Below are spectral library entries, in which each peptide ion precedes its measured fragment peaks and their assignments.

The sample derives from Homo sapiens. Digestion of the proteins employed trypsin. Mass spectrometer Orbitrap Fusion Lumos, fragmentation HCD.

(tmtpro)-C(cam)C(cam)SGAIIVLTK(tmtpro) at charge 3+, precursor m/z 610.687
110.07 / 3; 120.08 / 4; 149.46 / 2; 149.47 / 2; 149.48 / 2
149.48 / 2; 149.49 / 2; 149.49 / 3; 149.50 / 2; 149.50 / 4
149.51 / 3; 149.51 / 5; 149.52 / 6; 149.52 / 7; 149.53 / 12
149.53 / 8; 149.54 / 18; 149.54 / 31; 149.55 / 21; 149.55 / 9
149.56 / 12; 149.56 / 8; 149.57 / 6; 149.57 / 5; 149.58 / 3
149.58 / 4; 149.59 / 3; 149.59 / 3; 149.60 / 3; 149.60 / 2
149.61 / 2; 149.62 / 2; 149.63 / 2; 156.08 / 5; 178.40 / 2
178.41 / 12; 185.16 / 10 (int. IV-CO); 199.07 / 2; 199.18 / 2 (int. II-CO); 213.16 / 6 (int. IV)
215.14 / 3 (int. LT); 217.08 / 2; 227.18 / 2 (int. II); 230.17 / 5; 233.18 / 2
235.12 / 5; 241.08 / 2; 253.13 / 6; 256.09 / 3; 259.09 / 3
302.15 / 7; 305.21 / 4 (intact tag); 324.22 / 2 (y3-H2O 2+); 330.66 / 3; 373.76 / 2 (y4-H2O 2+)
376.16 / 22; 385.17 / 6; 388.29 / 3; 406.26 / 2; 420.69 / 22
437.25 / 2 (a1); 451.32 / 45 (y1); 463.23 / 3; 465.25 / 4 (b1); 477.23 / 10
505.33 / 7; 533.77 / 3; 534.27 / 3; 534.36 / 3 (y2-H2O); 551.37 / 2 (y8-NH3 2+)
552.37 / 64 (y2); 562.35 / 3; 564.33 / 10; 580.98 / 2; 618.42 / 5
618.67 / 2; 625.28 / 3 (b2); 647.44 / 5 (y3-H2O); 649.42 / 2; 665.45 / 39 (y3)
677.42 / 7; 712.31 / 3 (b3); 732.42 / 3; 733.44 / 13; 746.51 / 3 (y4-H2O)
758.94 / 2; 764.52 / 22 (y4); 769.33 / 26 (b4); 776.48 / 2; 804.48 / 7
812.37 / 8 (a5); 840.37 / 100 (b5); 873.50 / 6; 877.60 / 5 (y5); 891.51 / 3
925.46 / 4 (a6); 953.45 / 67 (b6); 965.47 / 2; 1066.53 / 16 (b7); 1165.60 / 3 (b8)
Conf.: confident

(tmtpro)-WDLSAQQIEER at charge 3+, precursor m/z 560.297
110.07 / 8; 136.08 / 5; 158.09 / 4 (y1-NH3); 159.08 / 4 (int. SA); 175.12 / 21 (y1)
178.41 / 32; 178.41 / 20; 183.08 / 2; 183.11 / 4 (int. LS-H2O); 196.14 / 2
197.13 / 3; 200.10 / 8 (int. AQ); 201.12 / 2 (int. LS); 214.15 / 2; 230.17 / 7
233.18 / 3; 239.11 / 4; 240.10 / 6; 241.08 / 2 (int. EE-H2O); 257.12 / 3 (int. QQ)
259.09 / 2 (int. EE); 269.12 / 4; 287.13 / 5 (y2-NH3); 298.14 / 3; 304.16 / 30 (y2)
305.21 / 6 (intact tag); 325.19 / 2; 328.16 / 2 (int. AQQ); 328.67 / 4 (y5-H2O 2+); 353.18 / 3
380.72 / 3; 384.19 / 3; 385.71 / 3; 388.29 / 2; 392.70 / 6 (y6-H2O 2+)
394.72 / 8; 398.17 / 5; 403.72 / 4; 415.19 / 4 (y3-H2O); 416.24 / 3
430.74 / 2; 433.20 / 23 (y3); 451.32 / 10; 459.80 / 4; 463.30 / 4 (a1)
477.26 / 6; 491.29 / 14 (b1); 535.27 / 2; 546.29 / 31 (y4); 576.33 / 2
581.36 / 3; 605.32 / 3; 606.32 / 100 (b2); 609.82 / 2; 656.34 / 7 (y5-H2O)
657.32 / 9 (y5-NH3); 659.85 / 2; 665.68 / 3; 674.35 / 32 (y5); 691.41 / 6 (a3)
694.45 / 4; 719.41 / 33 (b3); 723.88 / 2; 759.45 / 3; 759.95 / 5
762.45 / 5; 765.48 / 2; 767.37 / 4; 768.36 / 3; 778.44 / 3 (a4)
780.40 / 5; 780.90 / 9; 784.39 / 4 (y6-H2O); 785.38 / 21 (y6-NH3); 788.43 / 31 (b4-H2O)
802.40 / 25 (y6); 806.44 / 25 (b4); 816.44 / 3; 829.94 / 2; 830.44 / 2
830.94 / 2; 838.40 / 4; 849.48 / 2 (a5); 856.42 / 2 (y7-NH3); 859.46 / 5 (b5-H2O)
873.44 / 14 (y7); 877.47 / 10 (b5); 888.47 / 2; 891.48 / 2; 943.45 / 3 (y8-NH3)
958.52 / 5; 959.51 / 15; 960.47 / 7 (y8); 961.48 / 8 (y8 isotope); 962.52 / 4
963.52 / 10; 965.53 / 17; 1005.53 / 4 (b6); 1358.74 / 3; 1368.78 / 2
Conf.: confident

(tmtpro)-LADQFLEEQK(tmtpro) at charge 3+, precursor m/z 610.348
120.08 / 57 (F immonium); 120.08 / 2; 120.09 / 1; 178.40 / 3; 178.41 / 9
187.07 / 3 (int. AD); 195.08 / 2; 212.10 / 1; 213.09 / 2; 215.14 / 4 (int. LE-CO)
226.08 / 1; 230.17 / 4; 231.10 / 2 (int. EE-CO); 231.11 / 1; 233.16 / 5 (int. FL-CO)
233.18 / 2; 240.10 / 5 (int. EQ-H2O); 241.08 / 7 (int. EE-H2O); 243.13 / 8 (int. LE); 244.09 / 3 (int. DQ)
258.11 / 1 (int. EQ); 259.09 / 4 (int. EE); 261.16 / 3 (int. FL); 281.19 / 5; 281.68 / 5 (y2-NH3 2+)
290.19 / 1 (y2 2+); 302.68 / 6; 305.21 / 7 (intact tag); 311.20 / 4; 315.13 / 1 (int. ADQ)
337.20 / 4; 351.13 / 1; 366.71 / 5; 369.14 / 2; 388.29 / 6
390.20 / 1 (int. FLE); 390.30 / 3 (a1); 392.71 / 1; 408.73 / 1; 418.30 / 20 (b1)
440.25 / 5; 450.32 / 1; 451.32 / 52 (y1); 489.34 / 19 (b2); 506.36 / 1
561.37 / 3 (y2-H2O); 562.35 / 16 (y2-NH3); 579.38 / 26 (y2); 604.36 / 35 (b3); 621.39 / 8
673.38 / 2; 690.41 / 8 (y3-H2O); 704.43 / 8 (a4); 708.42 / 21 (y3); 731.42 / 2
732.42 / 100 (b4); 801.44 / 2; 802.44 / 1; 819.45 / 8 (y4-H2O); 834.47 / 1
835.50 / 2; 837.46 / 22 (y4); 851.50 / 12 (a5); 861.48 / 1 (b5-H2O); 862.47 / 3 (b5-NH3)
878.49 / 1; 879.49 / 53 (b5); 950.55 / 4 (y5); 964.58 / 2 (a6); 992.57 / 7 (b6)
1121.62 / 3 (b7); 1251.66 / 1
Conf.: confident